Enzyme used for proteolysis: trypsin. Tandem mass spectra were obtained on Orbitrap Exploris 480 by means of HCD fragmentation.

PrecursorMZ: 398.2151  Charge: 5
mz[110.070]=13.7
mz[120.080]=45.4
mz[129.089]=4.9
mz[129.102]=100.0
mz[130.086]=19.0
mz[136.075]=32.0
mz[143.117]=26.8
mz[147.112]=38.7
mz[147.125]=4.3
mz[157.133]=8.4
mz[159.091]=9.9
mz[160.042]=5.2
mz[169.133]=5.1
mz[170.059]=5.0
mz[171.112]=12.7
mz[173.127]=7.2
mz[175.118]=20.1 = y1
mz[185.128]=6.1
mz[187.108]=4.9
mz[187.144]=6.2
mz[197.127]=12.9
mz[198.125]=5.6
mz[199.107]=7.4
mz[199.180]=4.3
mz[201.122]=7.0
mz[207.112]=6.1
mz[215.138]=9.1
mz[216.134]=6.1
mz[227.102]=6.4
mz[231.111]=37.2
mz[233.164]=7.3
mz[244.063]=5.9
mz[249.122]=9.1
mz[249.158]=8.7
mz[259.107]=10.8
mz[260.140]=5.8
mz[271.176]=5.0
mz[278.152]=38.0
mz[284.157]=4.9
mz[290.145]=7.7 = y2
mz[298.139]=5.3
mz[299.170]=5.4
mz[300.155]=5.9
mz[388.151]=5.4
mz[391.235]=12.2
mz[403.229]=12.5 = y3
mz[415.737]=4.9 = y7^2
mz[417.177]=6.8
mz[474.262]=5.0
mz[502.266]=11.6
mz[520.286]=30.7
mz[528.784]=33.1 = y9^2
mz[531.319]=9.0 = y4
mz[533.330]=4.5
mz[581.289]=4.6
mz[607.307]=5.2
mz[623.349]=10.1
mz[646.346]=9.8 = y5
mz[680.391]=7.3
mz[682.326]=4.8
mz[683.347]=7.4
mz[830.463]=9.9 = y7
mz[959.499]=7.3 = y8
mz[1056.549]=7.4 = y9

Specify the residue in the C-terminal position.
R, that is, arginine.

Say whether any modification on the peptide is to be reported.
None to report.

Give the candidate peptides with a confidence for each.
VKMEIDSKPEALDKLDR
Assignment confidence: 99%